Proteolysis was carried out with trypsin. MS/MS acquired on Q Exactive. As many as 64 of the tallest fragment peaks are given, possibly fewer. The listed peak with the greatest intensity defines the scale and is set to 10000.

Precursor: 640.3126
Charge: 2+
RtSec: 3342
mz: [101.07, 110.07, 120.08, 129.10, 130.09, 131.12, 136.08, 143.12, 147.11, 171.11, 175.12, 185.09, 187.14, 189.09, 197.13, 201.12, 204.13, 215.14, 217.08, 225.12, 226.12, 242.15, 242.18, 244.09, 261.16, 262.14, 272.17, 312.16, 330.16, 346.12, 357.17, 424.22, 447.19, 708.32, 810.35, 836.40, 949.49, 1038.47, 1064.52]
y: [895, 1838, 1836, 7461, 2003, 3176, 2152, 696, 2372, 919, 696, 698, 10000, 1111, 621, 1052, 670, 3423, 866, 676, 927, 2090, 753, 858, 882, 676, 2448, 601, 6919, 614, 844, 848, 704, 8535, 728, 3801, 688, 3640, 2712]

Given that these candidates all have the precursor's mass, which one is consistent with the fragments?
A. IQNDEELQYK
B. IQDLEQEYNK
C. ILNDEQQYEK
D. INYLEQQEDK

(B)

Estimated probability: 99%
Annotated peaks: 101.07 -> imm Q; 129.10 -> y(1)-H2O+; 130.09 -> y(1)-NH3+; 136.08 -> imm Y; 147.11 -> y(1)+; 225.12 -> b(2)-NH3+; 242.15 -> b(2)+; 261.16 -> y(2)+; 357.17 -> b(3)+; 424.22 -> y(3)+; 810.35 -> y(6)+; 1038.47 -> y(8)+
Likely interfering peptide: TLDIKPGYEDK, 2+, precursor 639.83. Ions: 215.14 -> b(2)+; 262.14 -> y(2)+; 330.16 -> b(3)+; 708.32 -> y(6)+; 949.49 -> y(8)+; 1064.52 -> y(9)+